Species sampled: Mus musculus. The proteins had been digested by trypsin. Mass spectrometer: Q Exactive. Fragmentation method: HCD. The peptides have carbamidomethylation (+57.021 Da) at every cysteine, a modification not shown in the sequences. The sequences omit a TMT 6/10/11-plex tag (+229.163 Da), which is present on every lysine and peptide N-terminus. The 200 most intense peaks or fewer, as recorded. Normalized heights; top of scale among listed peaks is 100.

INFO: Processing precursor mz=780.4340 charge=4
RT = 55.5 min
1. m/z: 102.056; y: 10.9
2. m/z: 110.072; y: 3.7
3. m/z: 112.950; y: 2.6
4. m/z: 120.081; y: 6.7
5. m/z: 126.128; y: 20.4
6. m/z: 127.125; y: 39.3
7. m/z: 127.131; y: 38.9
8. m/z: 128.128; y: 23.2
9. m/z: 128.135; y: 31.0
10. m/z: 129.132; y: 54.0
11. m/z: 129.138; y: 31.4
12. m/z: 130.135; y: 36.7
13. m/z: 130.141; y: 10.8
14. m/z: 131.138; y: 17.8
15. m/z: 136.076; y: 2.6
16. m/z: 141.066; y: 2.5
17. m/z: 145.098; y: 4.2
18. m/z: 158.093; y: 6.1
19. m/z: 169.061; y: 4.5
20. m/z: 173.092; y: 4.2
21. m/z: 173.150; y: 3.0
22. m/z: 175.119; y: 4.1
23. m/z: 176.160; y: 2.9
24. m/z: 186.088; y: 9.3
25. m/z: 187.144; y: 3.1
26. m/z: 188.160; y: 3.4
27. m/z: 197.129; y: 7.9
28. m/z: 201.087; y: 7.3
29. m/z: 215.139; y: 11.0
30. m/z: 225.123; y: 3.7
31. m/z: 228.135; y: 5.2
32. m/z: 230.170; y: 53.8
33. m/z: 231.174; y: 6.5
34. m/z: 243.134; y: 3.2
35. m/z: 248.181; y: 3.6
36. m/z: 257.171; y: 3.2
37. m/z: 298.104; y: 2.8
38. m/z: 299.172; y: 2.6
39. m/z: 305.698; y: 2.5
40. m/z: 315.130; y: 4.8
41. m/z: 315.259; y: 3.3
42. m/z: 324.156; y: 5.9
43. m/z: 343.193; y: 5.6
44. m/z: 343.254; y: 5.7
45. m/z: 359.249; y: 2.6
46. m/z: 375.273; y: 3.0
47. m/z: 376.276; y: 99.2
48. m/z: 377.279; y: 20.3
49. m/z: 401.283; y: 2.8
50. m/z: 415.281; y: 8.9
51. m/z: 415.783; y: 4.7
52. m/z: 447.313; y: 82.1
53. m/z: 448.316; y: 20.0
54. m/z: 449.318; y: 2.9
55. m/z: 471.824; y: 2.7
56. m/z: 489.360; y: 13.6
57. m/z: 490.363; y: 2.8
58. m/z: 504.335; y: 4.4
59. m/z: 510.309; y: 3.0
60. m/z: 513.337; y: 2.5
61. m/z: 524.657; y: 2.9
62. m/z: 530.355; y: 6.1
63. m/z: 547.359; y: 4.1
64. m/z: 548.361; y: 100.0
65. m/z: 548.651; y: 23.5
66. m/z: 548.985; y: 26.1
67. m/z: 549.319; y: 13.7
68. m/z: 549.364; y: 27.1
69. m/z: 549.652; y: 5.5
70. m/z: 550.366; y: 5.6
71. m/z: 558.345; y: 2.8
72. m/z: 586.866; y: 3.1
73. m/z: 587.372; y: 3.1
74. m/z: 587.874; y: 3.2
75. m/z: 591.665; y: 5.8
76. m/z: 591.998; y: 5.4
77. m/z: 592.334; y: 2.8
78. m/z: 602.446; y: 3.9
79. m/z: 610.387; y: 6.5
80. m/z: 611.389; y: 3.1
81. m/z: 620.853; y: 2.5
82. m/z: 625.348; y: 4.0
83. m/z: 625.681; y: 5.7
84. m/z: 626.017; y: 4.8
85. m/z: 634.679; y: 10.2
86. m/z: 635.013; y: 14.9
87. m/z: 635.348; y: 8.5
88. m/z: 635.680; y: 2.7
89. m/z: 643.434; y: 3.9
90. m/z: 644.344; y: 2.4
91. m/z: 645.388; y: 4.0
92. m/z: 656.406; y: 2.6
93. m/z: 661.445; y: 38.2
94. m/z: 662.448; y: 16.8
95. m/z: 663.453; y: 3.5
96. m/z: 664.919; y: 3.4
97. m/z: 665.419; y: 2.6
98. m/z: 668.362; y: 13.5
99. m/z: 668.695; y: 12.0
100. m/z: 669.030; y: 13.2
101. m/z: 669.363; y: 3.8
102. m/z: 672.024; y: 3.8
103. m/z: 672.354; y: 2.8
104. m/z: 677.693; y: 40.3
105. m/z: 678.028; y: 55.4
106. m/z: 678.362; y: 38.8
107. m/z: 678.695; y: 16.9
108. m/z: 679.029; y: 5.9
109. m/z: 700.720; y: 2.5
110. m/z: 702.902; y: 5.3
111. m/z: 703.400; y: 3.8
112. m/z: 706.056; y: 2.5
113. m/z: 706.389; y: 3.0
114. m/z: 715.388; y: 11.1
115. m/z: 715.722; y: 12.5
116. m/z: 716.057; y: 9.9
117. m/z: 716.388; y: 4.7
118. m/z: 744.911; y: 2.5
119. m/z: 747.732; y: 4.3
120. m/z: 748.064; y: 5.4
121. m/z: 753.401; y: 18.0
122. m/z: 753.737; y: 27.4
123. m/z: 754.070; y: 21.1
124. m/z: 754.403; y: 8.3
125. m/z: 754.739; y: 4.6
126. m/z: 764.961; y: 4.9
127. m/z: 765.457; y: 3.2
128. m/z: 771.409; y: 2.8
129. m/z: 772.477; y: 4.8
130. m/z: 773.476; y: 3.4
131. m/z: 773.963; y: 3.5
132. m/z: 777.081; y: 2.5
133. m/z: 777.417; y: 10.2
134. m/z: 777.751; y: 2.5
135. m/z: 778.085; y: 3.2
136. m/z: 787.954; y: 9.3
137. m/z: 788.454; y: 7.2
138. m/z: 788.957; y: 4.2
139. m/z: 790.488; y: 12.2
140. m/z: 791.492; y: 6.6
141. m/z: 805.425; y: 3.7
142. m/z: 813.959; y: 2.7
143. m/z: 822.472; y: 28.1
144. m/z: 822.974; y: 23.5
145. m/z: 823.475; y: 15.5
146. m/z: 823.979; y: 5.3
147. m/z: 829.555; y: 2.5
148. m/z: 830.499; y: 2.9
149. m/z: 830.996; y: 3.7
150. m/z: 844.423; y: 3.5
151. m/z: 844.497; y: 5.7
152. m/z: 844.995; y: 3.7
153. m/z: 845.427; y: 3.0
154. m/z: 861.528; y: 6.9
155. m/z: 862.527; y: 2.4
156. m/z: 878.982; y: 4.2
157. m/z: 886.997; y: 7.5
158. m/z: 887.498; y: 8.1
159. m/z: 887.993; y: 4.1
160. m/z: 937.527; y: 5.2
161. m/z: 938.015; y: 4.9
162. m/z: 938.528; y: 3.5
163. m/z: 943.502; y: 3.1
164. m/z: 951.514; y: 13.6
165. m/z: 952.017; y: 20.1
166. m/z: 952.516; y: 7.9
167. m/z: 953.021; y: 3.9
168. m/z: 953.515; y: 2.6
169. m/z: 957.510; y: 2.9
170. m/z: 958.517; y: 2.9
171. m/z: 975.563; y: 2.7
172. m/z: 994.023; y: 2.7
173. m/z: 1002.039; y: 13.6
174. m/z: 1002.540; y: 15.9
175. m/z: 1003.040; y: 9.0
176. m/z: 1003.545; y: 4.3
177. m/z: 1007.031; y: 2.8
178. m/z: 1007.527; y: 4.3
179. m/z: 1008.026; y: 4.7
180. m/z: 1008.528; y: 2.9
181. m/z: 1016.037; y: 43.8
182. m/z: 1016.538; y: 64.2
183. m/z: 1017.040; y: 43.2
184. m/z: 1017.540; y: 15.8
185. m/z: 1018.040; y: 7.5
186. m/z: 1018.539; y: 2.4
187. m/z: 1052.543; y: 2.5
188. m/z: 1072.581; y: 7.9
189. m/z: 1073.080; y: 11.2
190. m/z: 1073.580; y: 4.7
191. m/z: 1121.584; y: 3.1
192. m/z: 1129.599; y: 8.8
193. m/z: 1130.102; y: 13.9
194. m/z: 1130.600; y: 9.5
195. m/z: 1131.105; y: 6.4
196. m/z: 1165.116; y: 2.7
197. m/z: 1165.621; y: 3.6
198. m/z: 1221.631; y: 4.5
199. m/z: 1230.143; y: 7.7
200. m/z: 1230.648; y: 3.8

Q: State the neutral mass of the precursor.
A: 3117.707 Da; that is (m/z − 1.00728) times 4.

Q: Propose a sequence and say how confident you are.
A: IKELTERAEDEEEINAELTAK
Confidence: 0.99

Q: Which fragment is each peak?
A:
- immonium E, 102.056
- reporter, 126.128
- reporter, 127.125
- reporter, 127.131
- reporter, 128.128
- reporter, 128.135
- reporter, 129.132
- reporter, 129.138
- reporter, 130.135
- reporter, 130.141
- reporter, 131.138
- int. TA-CO, 145.098
- int. NA-CO, 158.093
- int. TA, 173.092
- int. NA, 186.088
- int. LT-CO, 187.144
- int. LT-H2O, 197.129
- int. AE, 201.087
- int. LT, 215.139
- int. EL-H2O, 225.123
- int. IN, 228.135
- tag ion, 230.170
- tag ion isotope, 231.174
- int. EL, 243.134
- int. INA, 299.172
- int. NAE, 315.130
- a_1, 315.259
- b_1, 343.254
- y_1-NH3, 359.249
- y_1, 376.276
- y_1 isotope, 377.279
- b_3 2+, 415.281
- b_3 2+ isotope, 415.783
- y_2, 447.313
- y_2 isotope, 448.316
- y_2 2nd isotope, 449.318
- b_4 2+, 471.824
- b_9 3+, 510.309
- b_5-H2O 2+, 513.337
- y_3-H2O, 530.355
- y_3, 548.361
- b_10 3+, 548.651
- b_10 3+ isotope, 548.985
- b_10 3+ 2nd isotope, 549.319
- b_10 3+ 3rd isotope, 549.652
- b_6 2+, 586.866
- b_6 2+ isotope, 587.372
- b_6 2+ 2nd isotope, 587.874
- b_11 3+, 591.665
- b_11 3+ isotope, 591.998
- b_11 3+ 2nd isotope, 592.334
- b_12 3+, 634.679
- b_12 3+ isotope, 635.013
- b_12 3+ 2nd isotope, 635.348
- b_12 3+ 3rd isotope, 635.680
- y_4-H2O, 643.434
- b_7-NH3 2+, 656.406
- y_4, 661.445
- y_4 isotope, 662.448
- y_4 2nd isotope, 663.453
- b_7 2+, 664.919
- b_7 2+ isotope, 665.419
- b_13 3+, 677.693
- b_13 3+ isotope, 678.028
- b_13 3+ 2nd isotope, 678.362
- b_13 3+ 3rd isotope, 678.695
- b_14 3+, 715.388
- b_14 3+ isotope, 715.722
- b_14 3+ 2nd isotope, 716.057
- b_14 3+ 3rd isotope, 716.388
- b_15 3+, 753.401
- b_15 3+ isotope, 753.737
- b_15 3+ 2nd isotope, 754.070
- b_15 3+ 3rd isotope, 754.403
- b_9 2+, 764.961
- b_9 2+ isotope, 765.457
- y_5-H2O, 772.477
- y_5-H2O isotope, 773.476
- b_16 3+, 777.081
- y_5, 790.488
- y_5 isotope, 791.492
- b_10-NH3 2+, 813.959
- b_10 2+, 822.472
- b_10 2+ isotope, 822.974
- b_10 2+ 2nd isotope, 823.475
- b_10 2+ 3rd isotope, 823.979
- b_3, 829.555
- y_6-NH3, 844.497
- y_6, 861.528
- y_6 isotope, 862.527
- b_11 2+, 886.997
- b_11 2+ isotope, 887.498
- b_11 2+ 2nd isotope, 887.993
- b_12 2+, 951.514
- b_12 2+ isotope, 952.017
- b_12 2+ 2nd isotope, 952.516
- b_12 2+ 3rd isotope, 953.021
- y_7, 975.563
- b_13-H2O 2+, 1007.031
- b_13-NH3 2+, 1007.527
- b_13-NH3 2+ isotope, 1008.026
- b_13-NH3 2+ 2nd isotope, 1008.528
- b_13 2+, 1016.037
- b_13 2+ isotope, 1016.538
- b_13 2+ 2nd isotope, 1017.040
- b_13 2+ 3rd isotope, 1017.540
- b_14 2+, 1072.581
- b_14 2+ isotope, 1073.080
- b_14 2+ 2nd isotope, 1073.580
- b_15 2+, 1129.599
- b_15 2+ isotope, 1130.102
- b_15 2+ 2nd isotope, 1130.600
- b_15 2+ 3rd isotope, 1131.105
- b_16 2+, 1165.116
- b_16 2+ isotope, 1165.621

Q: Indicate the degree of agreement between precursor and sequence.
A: m/z calculated: 780.4326. Resulting error: +1.8 ppm.

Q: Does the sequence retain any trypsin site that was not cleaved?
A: 2, C-terminal to K2 and R7.

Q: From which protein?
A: Myosin-4 (Myh4, Q5SX39), residues 923 to 943.